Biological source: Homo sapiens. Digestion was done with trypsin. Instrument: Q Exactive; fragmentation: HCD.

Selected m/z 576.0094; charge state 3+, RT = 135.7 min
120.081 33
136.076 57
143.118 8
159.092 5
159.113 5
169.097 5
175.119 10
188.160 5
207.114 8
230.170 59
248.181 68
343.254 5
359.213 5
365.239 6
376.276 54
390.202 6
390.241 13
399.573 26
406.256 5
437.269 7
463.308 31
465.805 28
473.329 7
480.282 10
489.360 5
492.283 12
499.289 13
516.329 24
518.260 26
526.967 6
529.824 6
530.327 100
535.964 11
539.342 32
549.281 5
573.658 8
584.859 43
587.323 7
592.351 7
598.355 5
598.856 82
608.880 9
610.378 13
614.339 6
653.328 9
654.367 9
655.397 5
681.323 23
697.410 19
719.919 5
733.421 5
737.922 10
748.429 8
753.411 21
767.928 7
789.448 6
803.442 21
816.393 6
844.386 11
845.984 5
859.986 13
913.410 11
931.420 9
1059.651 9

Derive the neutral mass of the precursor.
The expression (m/z − 1.00728) × 3 evaluates to 1725.006 Da.

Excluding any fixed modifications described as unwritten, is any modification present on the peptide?
Yes, record a TMT 6/10/11-plex tag on the N-terminus and a TMT 6/10/11-plex tag on K2.

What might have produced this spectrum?
1) [+229.1629]-TK[+229.1629]LEEHLEGIV	98%

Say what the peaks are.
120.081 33 ?
136.076 57 ?
143.118 8 ?
159.092 5 ?
159.113 5 ?
169.097 5 ?
175.119 10 ?
188.160 5 ?
207.114 8 ?
230.170 59 whole tag
248.181 68 ?
343.254 5 ?
359.213 5 ?
365.239 6 ?
376.276 54 ?
390.202 6 ?
390.241 13 ?
399.573 26 ?
406.256 5 ?
437.269 7 ?
463.308 31 ?
465.805 28 b(4)^2
473.329 7 ?
480.282 10 ?
489.360 5 ?
492.283 12 ?
499.289 13 ?
516.329 24 ?
518.260 26 ?
526.967 6 ?
529.824 6 ?
530.327 100 ?
535.964 11 ?
539.342 32 ?
549.281 5 ?
573.658 8 ?
584.859 43 ?
587.323 7 ?
592.351 7 ?
598.355 5 ?
598.856 82 b(6)^2
608.880 9 ?
610.378 13 ?
614.339 6 ?
653.328 9 ?
654.367 9 ?
655.397 5 b(7)^2
681.323 23 ?
697.410 19 ?
719.919 5 b(8)^2
733.421 5 ?
737.922 10 ?
748.429 8 b(9)^2
753.411 21 ?
767.928 7 ?
789.448 6 ?
803.442 21 ?
816.393 6 ?
844.386 11 ?
845.984 5 ?
859.986 13 ?
913.410 11 ?
931.420 9 ?
1059.651 9 b(5)

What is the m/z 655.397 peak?
m/z 655.397: b(7)^2, the first 7 residues (TKLEEHL), charge 2+.

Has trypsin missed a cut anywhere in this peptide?
Missed after K2; count 1.